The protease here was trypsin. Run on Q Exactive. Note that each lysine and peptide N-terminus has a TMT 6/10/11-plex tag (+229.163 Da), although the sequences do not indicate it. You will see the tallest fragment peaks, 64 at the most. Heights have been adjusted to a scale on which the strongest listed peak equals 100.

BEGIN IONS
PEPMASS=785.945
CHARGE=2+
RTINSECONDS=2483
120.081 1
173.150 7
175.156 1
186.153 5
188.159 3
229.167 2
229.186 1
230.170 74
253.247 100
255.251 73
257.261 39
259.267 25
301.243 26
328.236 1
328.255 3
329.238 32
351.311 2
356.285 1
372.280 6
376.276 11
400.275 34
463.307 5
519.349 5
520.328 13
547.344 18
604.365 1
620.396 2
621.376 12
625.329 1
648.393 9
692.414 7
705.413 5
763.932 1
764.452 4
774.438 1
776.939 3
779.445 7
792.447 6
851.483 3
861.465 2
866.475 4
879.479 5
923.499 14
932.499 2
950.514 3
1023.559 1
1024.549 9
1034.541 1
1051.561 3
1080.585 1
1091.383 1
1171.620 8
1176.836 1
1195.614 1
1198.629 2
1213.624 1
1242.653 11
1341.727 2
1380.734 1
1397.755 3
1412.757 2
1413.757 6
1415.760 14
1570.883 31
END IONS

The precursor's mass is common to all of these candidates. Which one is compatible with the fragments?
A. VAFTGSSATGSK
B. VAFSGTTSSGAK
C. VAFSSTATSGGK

Best fit: A
A count of matched b and y ions gives 21 for A, 10 for B and 8 for C.

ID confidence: 99%
What each peak is:
| m/z | ion |
|---|---|
| 120.081 | imm(F) |
| 230.170 | intact tag |
| 301.243 | a1 |
| 329.238 | b1 |
| 372.280 | a2 |
| 376.276 | y1 |
| 400.275 | b2 |
| 463.307 | y2 |
| 519.349 | a3 |
| 520.328 | y3 |
| 547.344 | b3 |
| 620.396 | a4 |
| 621.376 | y4 |
| 648.393 | b4 |
| 692.414 | y5 |
| 705.413 | b5 |
| 764.452 | a6 |
| 774.438 | b6-H2O |
| 776.939 | precursor-H2O²⁺ |
| 779.445 | y6 |
| 792.447 | b6 |
| 851.483 | a7 |
| 861.465 | b7-H2O |
| 866.475 | y7 |
| 879.479 | b7 |
| 923.499 | y8 |
| 932.499 | b8-H2O |
| 950.514 | b8 |
| 1024.549 | y9 |
| 1051.561 | b9 |
| 1171.620 | y10 |
| 1195.614 | b11 |
| 1242.653 | y11 |
| 1570.883 | precursor |